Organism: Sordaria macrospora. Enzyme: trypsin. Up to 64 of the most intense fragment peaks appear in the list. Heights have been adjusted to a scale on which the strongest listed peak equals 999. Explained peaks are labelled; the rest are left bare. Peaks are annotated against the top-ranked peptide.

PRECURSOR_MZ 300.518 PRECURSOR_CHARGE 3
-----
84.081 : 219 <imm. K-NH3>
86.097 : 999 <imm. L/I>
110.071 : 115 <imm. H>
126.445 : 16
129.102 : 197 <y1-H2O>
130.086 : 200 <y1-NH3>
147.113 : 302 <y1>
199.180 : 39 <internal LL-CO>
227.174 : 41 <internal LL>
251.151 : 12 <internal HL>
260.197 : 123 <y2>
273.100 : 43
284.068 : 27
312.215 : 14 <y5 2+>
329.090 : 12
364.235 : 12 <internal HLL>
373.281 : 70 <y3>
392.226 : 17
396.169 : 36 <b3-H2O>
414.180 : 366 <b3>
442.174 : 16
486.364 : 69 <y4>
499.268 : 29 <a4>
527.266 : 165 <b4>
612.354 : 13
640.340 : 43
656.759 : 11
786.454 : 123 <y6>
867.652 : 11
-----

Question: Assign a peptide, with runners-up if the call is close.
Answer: LM[Dioxidation]HLLLK
Posterior probability: 85%
Other contenders: anything else (confidence 15%)